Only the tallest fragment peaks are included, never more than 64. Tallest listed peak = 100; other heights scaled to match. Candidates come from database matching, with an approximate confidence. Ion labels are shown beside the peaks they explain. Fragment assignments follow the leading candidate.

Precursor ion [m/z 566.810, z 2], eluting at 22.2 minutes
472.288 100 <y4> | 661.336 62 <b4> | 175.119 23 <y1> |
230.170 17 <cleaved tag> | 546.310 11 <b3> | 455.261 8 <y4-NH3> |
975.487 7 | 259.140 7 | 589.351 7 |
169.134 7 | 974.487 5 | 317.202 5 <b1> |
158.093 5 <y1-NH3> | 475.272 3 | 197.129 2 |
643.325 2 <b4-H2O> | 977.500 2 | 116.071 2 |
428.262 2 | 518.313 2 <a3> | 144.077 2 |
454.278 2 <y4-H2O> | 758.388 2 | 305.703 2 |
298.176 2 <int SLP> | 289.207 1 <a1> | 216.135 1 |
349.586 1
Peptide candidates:
#1 (+229.16)-STQDSLPR 0.80

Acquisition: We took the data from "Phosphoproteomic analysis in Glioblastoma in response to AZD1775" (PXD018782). The sample was taken from Homo sapiens. The proteins underwent trypsin digestion. These are HCD spectra.